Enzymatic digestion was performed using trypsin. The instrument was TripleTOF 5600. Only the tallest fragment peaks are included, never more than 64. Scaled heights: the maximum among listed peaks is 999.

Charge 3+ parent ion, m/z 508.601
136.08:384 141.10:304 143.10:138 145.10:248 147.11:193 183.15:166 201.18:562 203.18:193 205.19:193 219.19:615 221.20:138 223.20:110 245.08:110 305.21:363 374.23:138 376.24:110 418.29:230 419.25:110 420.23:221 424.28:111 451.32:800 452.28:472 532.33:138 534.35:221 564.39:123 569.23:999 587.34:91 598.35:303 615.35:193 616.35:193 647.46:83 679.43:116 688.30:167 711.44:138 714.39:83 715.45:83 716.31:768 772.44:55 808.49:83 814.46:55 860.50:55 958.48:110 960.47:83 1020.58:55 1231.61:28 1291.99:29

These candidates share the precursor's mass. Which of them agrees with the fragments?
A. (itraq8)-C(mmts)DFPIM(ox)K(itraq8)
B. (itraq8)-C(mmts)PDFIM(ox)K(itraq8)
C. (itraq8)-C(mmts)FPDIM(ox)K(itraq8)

(itraq8)-C(mmts)DFPIM(ox)K(itraq8), listed as A.

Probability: 0.98
Peaks accounted for:
- 451.32: y1
- 534.35: y2-CH4SO
- 569.23: b2
- 598.35: y2
- 688.30: a3
- 711.44: y3
- 716.31: b3
- 808.49: y4